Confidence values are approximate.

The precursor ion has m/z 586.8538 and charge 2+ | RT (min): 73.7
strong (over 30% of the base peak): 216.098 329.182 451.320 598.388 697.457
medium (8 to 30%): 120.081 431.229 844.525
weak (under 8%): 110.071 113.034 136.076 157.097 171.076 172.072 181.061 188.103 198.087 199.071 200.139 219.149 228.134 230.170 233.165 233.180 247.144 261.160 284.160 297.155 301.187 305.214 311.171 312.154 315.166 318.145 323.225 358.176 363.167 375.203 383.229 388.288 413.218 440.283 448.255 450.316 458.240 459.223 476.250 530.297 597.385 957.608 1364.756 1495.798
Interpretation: TNLFVFK[+304.2071] - moderate; else TNIFVFK[+304.2071] - very weak
Fragment assignments for the first candidate:
120.081,Imm-F
188.103,a2
198.087,b2-H2O
199.071,b2-NH3
200.139,int. NL-CO
216.098,b2
219.149,int. FV-CO
228.134,int. NL
233.165,int. LF-CO
247.144,int. FV
261.160,int. LF
301.187,a3
305.214,intact tag
311.171,b3-H2O
312.154,b3-NH3
329.182,b3
375.203,int. NLF
448.255,a4
451.320,y1
458.240,b4-H2O
459.223,b4-NH3
476.250,b4
598.388,y2
697.457,y3
844.525,y4
957.608,y5

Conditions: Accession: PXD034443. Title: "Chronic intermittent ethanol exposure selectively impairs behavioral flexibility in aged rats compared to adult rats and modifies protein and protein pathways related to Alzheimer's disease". The sample was taken from Rattus norvegicus. The sample: material: hippocampus; time: young adult (8 weeks old at start); tmt mix: ethanol gavage and water gavage rats; fraction: 13. The protease here was trypsin. These spectra were measured on Q Exactive HF.